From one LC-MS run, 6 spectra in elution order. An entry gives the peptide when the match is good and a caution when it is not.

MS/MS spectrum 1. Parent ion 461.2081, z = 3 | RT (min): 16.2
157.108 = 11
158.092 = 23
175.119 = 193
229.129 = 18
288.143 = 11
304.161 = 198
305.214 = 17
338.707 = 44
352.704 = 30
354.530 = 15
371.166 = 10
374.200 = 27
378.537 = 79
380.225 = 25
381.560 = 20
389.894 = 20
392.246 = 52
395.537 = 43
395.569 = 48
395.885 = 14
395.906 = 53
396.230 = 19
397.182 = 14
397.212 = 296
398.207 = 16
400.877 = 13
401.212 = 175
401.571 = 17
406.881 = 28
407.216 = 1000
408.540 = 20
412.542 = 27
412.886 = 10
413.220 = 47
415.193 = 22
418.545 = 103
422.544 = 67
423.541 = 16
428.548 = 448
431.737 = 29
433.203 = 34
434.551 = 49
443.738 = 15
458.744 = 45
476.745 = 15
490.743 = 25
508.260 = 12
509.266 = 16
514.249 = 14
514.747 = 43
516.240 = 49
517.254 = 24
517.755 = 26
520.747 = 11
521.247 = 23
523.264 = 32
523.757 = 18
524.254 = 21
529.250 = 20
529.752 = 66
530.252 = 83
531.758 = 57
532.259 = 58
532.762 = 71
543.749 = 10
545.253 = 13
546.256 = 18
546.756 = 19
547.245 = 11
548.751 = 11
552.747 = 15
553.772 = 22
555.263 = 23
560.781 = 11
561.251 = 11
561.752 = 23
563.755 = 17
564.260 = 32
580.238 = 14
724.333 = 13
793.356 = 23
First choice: (+304.21)-SS(+79.97)SRM(+15.99)EER
How sure: tentative
Also possible: (+304.21)-SSS(+79.97)RM(+15.99)EER (tentative); (+304.21)-S(+79.97)SSRM(+15.99)EER (doubtful)
Precursor neutral mass: 1380.602 Da
Fragment assignments (top candidate):
m/z 428.548: precursor-H3PO4³⁺
m/z 304.161: y2
m/z 175.119: y1
m/z 392.246: b1
m/z 516.240: y4-CH4SO
m/z 433.203: y3
m/z 352.704: b4-H3PO4²⁺
m/z 490.743: b6-H3PO4²⁺
m/z 158.092: y1-NH3
m/z 555.263: b7-H3PO4²⁺
m/z 415.193: y3-H2O
m/z 305.214: tag ion
m/z 580.238: y4
m/z 157.108: y1-H2O

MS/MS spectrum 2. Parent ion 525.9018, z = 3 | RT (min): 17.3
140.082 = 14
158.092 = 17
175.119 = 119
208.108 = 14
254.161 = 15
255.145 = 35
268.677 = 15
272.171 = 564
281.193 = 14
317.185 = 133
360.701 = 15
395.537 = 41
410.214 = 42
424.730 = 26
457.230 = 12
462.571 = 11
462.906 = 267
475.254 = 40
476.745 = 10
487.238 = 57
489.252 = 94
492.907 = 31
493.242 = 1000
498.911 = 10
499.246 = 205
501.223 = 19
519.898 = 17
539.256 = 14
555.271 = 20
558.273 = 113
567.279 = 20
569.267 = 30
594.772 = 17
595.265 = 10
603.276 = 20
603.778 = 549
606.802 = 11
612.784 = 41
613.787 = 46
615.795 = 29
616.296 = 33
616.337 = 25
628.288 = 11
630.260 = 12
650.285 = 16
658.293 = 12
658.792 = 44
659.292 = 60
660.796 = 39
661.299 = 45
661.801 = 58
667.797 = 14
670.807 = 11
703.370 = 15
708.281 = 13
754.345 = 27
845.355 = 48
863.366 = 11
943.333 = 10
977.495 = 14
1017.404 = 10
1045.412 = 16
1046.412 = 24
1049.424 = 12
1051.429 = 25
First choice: (+304.21)-RGDSQEC(+57.02)S(+79.97)PR
How sure: confident
PTMs: a TMTpro tag on the N-terminus, carbamidomethylation on C7 and phosphorylation on S8 | Molecular formula: C52[13C]7H100N19[15N]2O25PS | Precursor neutral mass: 1574.684 Da | Stretches of unproven order: R1-D3
Fragment assignments:
m/z 493.242: precursor-H3PO4³⁺
m/z 272.171: y2
m/z 603.778: b8-H3PO4²⁺
m/z 317.185: b3²⁺
m/z 175.119: y1
m/z 489.252: b6²⁺
m/z 845.355: y7-H3PO4
m/z 255.145: y2-NH3
m/z 569.267: b7²⁺
m/z 424.730: b5²⁺
m/z 616.337: b3-NH3
m/z 501.223: y4-H3PO4
m/z 158.092: y1-NH3
m/z 519.898: precursor-H2O³⁺
m/z 360.701: b4²⁺
m/z 703.370: b4-NH3
m/z 254.161: y2-H2O
m/z 977.495: b6
m/z 630.260: y5-H3PO4
m/z 1017.404: y9-H3PO4
m/z 943.333: y7

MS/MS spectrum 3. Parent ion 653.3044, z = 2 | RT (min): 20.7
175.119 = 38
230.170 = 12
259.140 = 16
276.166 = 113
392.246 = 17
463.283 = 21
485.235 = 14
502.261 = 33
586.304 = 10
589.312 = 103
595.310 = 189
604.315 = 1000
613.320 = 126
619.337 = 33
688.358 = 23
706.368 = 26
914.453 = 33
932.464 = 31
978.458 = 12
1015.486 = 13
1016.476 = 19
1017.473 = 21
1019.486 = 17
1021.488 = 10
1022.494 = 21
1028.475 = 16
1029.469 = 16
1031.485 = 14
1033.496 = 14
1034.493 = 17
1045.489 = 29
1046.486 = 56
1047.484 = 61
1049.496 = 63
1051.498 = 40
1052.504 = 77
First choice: (+304.21)-SASSS(+79.97)PETR
How sure: tentative
Also possible: (+304.21)-SAS(+79.97)SSPETR (doubtful); (+304.21)-SASS(+79.97)SPETR (doubtful)
Precursor neutral mass: 1304.594 Da
Fragment assignments (top candidate):
m/z 604.315: precursor-H3PO4²⁺
m/z 276.166: y2
m/z 175.119: y1
m/z 619.337: b4-H2O
m/z 502.261: y4
m/z 932.464: b7-H3PO4
m/z 706.368: b5-H3PO4
m/z 463.283: b2
m/z 392.246: b1
m/z 259.140: y2-NH3
m/z 485.235: y4-NH3

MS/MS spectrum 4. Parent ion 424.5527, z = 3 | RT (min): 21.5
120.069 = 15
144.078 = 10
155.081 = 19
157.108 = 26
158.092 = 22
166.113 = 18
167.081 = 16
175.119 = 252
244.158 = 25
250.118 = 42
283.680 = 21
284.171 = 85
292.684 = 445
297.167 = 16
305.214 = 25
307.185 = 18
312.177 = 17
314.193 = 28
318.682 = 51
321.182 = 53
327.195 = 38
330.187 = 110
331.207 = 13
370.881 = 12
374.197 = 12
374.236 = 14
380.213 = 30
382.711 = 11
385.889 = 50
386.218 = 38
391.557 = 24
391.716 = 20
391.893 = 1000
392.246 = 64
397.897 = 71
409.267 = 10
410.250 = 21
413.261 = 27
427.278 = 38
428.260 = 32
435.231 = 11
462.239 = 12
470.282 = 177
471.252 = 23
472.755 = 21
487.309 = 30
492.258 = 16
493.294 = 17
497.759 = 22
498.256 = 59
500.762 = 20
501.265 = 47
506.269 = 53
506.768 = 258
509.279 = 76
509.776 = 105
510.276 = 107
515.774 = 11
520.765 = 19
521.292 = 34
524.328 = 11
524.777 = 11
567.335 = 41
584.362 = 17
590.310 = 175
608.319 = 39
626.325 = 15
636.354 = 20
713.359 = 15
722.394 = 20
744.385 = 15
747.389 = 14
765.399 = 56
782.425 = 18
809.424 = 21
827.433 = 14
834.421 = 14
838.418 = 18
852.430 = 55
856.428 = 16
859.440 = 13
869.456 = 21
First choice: (+304.21)-SES(+79.97)PGVRR
How sure: confident
PTMs: a TMTpro tag on the N-terminus and phosphorylation on S3 | Molecular formula: C43[13C]7H88N15[15N]2O19P | Precursor neutral mass: 1270.636 Da | Stretches of unproven order: G5-V6
Fragment assignments:
m/z 391.893: precursor-H3PO4³⁺
m/z 292.684: y5²⁺
m/z 175.119: y1
m/z 470.282: y4-NH3
m/z 590.310: b3-H3PO4
m/z 284.171: y5-NH3²⁺
m/z 392.246: b1
m/z 567.335: y5-NH3
m/z 327.195: y6-H3PO4²⁺
m/z 521.292: b2
m/z 487.309: y4
m/z 314.193: y2-NH3
m/z 413.261: y3-NH3
m/z 157.108: y1-H2O
m/z 305.214: tag ion
m/z 244.158: y4²⁺
m/z 158.092: y1-NH3
m/z 410.250: internal-PGVR
m/z 391.716: y7-H3PO4²⁺
m/z 155.081: internal-PG
m/z 782.425: y7-H3PO4
m/z 166.113: y2²⁺
m/z 493.294: a2
m/z 584.362: y5
m/z 744.385: b5-H3PO4

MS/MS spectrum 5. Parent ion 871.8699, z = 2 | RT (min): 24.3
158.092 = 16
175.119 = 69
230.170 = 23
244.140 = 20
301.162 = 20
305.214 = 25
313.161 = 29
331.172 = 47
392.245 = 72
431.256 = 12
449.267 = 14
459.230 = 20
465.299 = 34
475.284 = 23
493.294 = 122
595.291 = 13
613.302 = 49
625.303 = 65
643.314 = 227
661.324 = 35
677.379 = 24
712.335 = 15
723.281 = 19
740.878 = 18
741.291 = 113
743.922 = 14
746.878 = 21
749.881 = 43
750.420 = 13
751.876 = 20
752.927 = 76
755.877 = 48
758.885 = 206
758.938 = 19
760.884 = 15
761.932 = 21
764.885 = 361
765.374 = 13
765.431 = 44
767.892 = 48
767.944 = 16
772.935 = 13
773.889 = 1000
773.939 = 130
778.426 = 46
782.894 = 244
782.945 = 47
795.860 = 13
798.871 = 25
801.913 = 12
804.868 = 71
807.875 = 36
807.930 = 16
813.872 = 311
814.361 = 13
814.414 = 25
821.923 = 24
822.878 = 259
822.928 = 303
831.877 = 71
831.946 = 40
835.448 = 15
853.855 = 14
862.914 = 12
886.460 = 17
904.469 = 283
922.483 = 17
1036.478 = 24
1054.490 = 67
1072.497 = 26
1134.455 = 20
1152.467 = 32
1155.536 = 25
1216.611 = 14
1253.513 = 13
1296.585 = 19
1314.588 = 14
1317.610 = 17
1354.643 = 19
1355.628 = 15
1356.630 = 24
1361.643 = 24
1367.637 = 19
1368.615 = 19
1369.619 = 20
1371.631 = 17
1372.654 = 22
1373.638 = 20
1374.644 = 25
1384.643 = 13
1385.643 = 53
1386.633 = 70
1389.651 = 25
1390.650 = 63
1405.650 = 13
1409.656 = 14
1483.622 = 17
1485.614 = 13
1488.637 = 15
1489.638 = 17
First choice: (+304.21)-STPSTGS(+79.97)PSQSS(+79.97)R
How sure: fairly confident
Also possible: (+304.21)-STPSTGS(+79.97)PSQS(+79.97)SR (doubtful)
PTMs: a TMTpro tag on the N-terminus, phosphorylation on S7 and phosphorylation on S12 | Molecular formula: C57[13C]7H110N18[15N]2O32P2 | Precursor neutral mass: 1741.725 Da | Stretches of unproven order: P3-S4, P8-Q10, S11-S12
Fragment assignments (top candidate):
m/z 904.469: b7-H3PO4
m/z 822.878: precursor-H3PO4²⁺
m/z 643.314: y6-H3PO4
m/z 493.294: b2
m/z 741.291: y6
m/z 392.245: b1
m/z 175.119: y1
m/z 331.172: y3-H3PO4
m/z 778.426: b5
m/z 465.299: a2
m/z 1152.467: y11-H3PO4
m/z 305.214: tag ion
m/z 677.379: b4
m/z 475.284: b2-H2O
m/z 459.230: y4-H3PO4
m/z 244.140: y2-H3PO4
m/z 723.281: y6-H2O
m/z 1296.585: b10-H2O
m/z 158.092: y1-NH3
m/z 835.448: b6
m/z 1314.588: b10
m/z 1216.611: b10-H3PO4
m/z 1253.513: y12-H3PO4

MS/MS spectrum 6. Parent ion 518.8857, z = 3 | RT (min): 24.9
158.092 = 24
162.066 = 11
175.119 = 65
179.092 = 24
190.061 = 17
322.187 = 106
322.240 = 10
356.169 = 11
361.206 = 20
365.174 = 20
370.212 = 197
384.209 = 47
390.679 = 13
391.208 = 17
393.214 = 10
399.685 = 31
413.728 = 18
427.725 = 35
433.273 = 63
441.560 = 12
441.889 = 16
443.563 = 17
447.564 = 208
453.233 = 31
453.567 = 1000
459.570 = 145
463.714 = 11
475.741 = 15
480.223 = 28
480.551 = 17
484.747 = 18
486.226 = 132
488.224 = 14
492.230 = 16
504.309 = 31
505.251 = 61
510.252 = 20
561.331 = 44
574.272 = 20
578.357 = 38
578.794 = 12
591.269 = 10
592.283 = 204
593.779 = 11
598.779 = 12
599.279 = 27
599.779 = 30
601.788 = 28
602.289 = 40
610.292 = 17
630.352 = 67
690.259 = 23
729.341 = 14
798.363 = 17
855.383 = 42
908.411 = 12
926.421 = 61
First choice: (+304.21)-QAGS(+79.97)HSNS(+79.97)FR
How sure: confident
PTMs: a TMTpro tag on the N-terminus, phosphorylation on S4 and phosphorylation on S8 | Molecular formula: C52[13C]7H94N18[15N]2O25P2 | Precursor neutral mass: 1553.635 Da | Stretches of unproven order: S4-H5, S6-S8
Fragment assignments:
m/z 592.283: y5-H3PO4
m/z 486.226: precursor-H3PO4³⁺
m/z 322.187: y2
m/z 630.352: b4-H3PO4
m/z 175.119: y1
m/z 433.273: b1
m/z 505.251: y4-H3PO4
m/z 384.209: b5-H3PO4²⁺
m/z 561.331: b3
m/z 427.725: b6-H3PO4²⁺
m/z 504.309: b2
m/z 158.092: y1-NH3
m/z 690.259: y5
m/z 365.174: y6-H3PO4²⁺
m/z 484.747: b7-H3PO4²⁺
m/z 391.208: y3-H3PO4
m/z 729.341: y6-H3PO4

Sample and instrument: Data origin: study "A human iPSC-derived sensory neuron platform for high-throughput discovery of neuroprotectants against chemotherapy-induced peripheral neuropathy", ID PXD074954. The sample was prepared from Homo sapiens. Recorded for this sample: run type: fraction series; extract: Fe-NTA phosphopeptide enrichment; fraction: 7. Peptides were generated by digestion with trypsin. The instrument in this experiment was Orbitrap Ascend; ions were fragmented by HCD.